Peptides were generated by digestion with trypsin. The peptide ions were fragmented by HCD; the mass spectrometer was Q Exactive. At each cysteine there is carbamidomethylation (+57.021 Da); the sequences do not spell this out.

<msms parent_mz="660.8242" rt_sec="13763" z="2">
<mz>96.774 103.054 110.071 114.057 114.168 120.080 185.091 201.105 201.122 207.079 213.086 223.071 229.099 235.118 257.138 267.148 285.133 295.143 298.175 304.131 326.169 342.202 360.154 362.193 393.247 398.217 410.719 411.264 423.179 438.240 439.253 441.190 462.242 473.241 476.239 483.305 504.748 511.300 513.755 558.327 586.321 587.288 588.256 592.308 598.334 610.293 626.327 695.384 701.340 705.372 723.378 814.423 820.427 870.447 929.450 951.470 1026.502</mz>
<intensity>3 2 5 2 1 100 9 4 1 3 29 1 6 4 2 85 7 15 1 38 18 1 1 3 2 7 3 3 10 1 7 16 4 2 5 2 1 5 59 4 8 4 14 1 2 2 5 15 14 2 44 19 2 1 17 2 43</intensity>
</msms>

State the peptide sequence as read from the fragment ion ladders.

Taking the precursor at m/z 660.8242 with its charge of 2+, we get a neutral mass of 1319.634 Da.

The y-ion series, read from the C-terminus, with a start of 19.018 (water plus a proton):
y2 207.079: +188.061 = a mass that would fit G + M, or S + T
y3 304.131: +97.052 = P
y4 441.190: +137.059 = H
y5 588.256: +147.066 = F
y6 701.340: +113.084 = L/I
y7 814.423: +113.083 = L/I
y8 929.450: +115.027 = D
y9 1026.502: +97.052 = P
Subtract the last y ion from the whole peptide (MH+): 294.14 = a gap consistent with F + F

Combined: [294.14]PDLLFHP[188.061]. These steps give only the mass of each gap. L is written for L/I.

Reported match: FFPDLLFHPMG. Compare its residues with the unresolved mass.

The gap of 294.14 is FF, calculated 294.137.
The gap of 188.061 is MG, calculated 188.062.
Calculated mass 1319.637 Da; observed 1319.634 Da.

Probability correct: 99%
Assigned peaks:
110.071: H immonium
120.080: F immonium
185.091: internal-PD-CO
201.105: internal-PM-CO
207.079: y(2)+
213.086: internal-PD
229.099: internal-PM
235.118: internal-HP
257.138: internal-FH-CO
267.148: a(2)+
285.133: internal-FH
295.143: b(2)+
304.131: y(3)+
326.169: internal-PDL
342.202: internal-DLL
360.154: internal-FPD
398.217: internal-LFH
423.179: y(4)-H2O+
439.253: internal-PDLL
441.190: y(4)+
473.241: internal-FPDL
504.748: y(9)-H2O++
511.300: internal-LLFH
513.755: y(9)++
586.321: internal-PDLLF
587.288: y(10)++
588.256: y(5)+
701.340: y(6)+
723.378: internal-PDLLFH
814.423: y(7)+
929.450: y(8)+
1026.502: y(9)+